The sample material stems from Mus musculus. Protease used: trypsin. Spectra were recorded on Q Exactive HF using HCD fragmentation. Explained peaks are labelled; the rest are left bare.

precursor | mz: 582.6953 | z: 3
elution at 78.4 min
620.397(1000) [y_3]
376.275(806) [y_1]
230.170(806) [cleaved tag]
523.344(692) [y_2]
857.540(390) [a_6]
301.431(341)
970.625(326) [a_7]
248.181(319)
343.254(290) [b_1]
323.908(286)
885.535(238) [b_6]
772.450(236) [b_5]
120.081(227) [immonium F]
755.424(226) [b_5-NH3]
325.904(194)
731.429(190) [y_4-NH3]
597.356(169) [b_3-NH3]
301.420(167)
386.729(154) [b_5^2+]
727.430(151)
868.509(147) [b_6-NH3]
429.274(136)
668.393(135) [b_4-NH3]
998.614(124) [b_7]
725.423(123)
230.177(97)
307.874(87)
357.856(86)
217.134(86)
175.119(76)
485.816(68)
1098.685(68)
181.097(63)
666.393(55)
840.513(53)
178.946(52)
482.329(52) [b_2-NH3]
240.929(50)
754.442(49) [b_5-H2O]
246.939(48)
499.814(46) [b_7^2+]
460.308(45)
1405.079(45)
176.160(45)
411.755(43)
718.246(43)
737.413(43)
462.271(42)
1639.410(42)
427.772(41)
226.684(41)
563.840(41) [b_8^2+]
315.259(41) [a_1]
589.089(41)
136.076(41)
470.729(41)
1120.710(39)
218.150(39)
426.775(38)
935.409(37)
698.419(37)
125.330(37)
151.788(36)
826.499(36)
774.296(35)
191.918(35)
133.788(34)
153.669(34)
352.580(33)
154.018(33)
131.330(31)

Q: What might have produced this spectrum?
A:
- [+229.1629]-IRDASLLQPFK[+229.1629] [0.99]

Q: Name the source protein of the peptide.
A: NAD kinase (Nadk, P58058), residues 113 to 123.